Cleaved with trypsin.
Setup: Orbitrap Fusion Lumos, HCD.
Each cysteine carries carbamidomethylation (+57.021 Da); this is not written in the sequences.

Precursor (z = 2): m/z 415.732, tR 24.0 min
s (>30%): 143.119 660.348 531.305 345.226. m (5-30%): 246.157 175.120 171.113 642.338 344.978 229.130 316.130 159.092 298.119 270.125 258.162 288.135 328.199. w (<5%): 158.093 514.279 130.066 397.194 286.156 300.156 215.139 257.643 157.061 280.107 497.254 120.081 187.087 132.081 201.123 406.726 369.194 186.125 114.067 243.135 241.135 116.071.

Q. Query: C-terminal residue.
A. R = arginine.

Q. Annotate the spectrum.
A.
  175.120 y1
  246.157 y2
  345.226 y3
  531.305 y4
  660.348 y5
  171.113 b2
  300.156 b3
  158.093 y1-NH3
  229.130 y2-NH3
  328.199 y3-NH3
  514.279 y4-NH3
  257.643 y4-NH3++
  642.338 y5-H2O
  143.119 a2
  406.726 p-H2O++
  215.139 int. LE-CO
  243.135 int. LE
  258.162 int. WV-CO
  286.156 int. WV
  288.135 int. EW-CO
  298.119 int. EW-H2O
  316.130 int. EW
  159.092 imm W

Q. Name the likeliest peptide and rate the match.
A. GLEWVAR - secure, 99%